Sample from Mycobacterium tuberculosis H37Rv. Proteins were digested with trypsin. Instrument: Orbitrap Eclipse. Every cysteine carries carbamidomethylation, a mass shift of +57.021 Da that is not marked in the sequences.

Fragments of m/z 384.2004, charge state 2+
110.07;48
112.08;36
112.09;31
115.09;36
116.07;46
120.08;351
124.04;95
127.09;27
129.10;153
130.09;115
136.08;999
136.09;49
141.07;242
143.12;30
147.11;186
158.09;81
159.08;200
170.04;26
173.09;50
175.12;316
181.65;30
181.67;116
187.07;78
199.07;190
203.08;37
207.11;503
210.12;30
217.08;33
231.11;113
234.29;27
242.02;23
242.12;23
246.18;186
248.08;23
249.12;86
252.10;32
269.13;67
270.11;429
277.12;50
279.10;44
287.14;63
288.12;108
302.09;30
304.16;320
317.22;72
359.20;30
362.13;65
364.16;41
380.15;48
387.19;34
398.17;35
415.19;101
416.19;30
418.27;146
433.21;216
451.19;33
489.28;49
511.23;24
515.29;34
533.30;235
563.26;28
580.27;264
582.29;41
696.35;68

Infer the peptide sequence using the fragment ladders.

With m/z 384.2004 and charge 2+, the precursor has a neutral mass of 766.386 Da.

y series, read from the C-terminus, beginning at water plus a proton (19.018):
y1 147.11: +128.09 = K
y2 246.18: +99.07 = V
y3 317.22: +71.04 = A
y4 418.27: +101.05 = T
y5 533.30: +115.03 = D
y6 696.35: +163.05 = Y
From the final y ion to the whole peptide (MH+): 71.04 = A

Match: AYDTAVK, calculated mass 766.386 Da.

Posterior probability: 99%
Peak labels: 129.10 is y1-H2O | 130.09 is y1-NH3 | 136.08 is immonium Y | 147.11 is y1 | 207.11 is a2 | 246.18 is y2 | 270.11 is DTA-H2O internal | 288.12 is DTA internal | 317.22 is y3 | 387.19 is DTAV internal | 418.27 is y4 | 451.19 is b4 | 533.30 is y5 | 696.35 is y6